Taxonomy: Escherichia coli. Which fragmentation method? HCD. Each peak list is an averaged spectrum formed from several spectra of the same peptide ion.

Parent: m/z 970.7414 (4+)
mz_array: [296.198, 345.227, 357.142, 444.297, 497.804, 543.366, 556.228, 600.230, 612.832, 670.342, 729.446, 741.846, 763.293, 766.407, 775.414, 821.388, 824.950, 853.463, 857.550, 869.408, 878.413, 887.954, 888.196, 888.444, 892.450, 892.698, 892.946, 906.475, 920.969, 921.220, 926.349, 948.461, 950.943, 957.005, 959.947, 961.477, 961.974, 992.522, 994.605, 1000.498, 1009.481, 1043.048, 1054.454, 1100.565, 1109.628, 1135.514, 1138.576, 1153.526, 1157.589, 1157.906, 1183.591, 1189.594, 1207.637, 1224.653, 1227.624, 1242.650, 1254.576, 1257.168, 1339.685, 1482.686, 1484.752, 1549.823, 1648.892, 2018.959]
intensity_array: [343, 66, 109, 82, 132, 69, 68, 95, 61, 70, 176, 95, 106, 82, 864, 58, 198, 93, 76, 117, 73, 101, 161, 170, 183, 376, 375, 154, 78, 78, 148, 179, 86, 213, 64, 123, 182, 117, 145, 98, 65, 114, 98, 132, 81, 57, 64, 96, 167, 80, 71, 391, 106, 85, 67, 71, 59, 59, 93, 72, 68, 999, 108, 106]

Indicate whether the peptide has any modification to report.
No, none to report.

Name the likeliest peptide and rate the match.
#1 VTIPGSDNEYYKVTLDTATYVPIDDDHKWVVLGR	secure

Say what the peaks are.
y13 1549.823
y13++ 775.414
y31+++ 1189.594
y31++++ iso1 892.698
y31++++ iso2 892.946
b3-H2O 296.198
y16++ 957.005
y14++ 824.950
y31++++ 892.450
y6 729.446
y15++ 906.475
y8 994.605
y19++ 1100.565
y8++ 497.804
y17++ 992.522
y18++ 1043.048
internal PGSD 357.142
y14 1648.892
y21++ 1207.637
internal PGSDNE 600.230
y11 1339.685
y10 1224.653
y13-H2O++ 766.407
y4 444.297
y9 1109.628
y7 857.550
b7 670.342
y5 543.366
internal PIDDD 556.228
y3 345.227
y10++ 612.832
y22++ 1257.168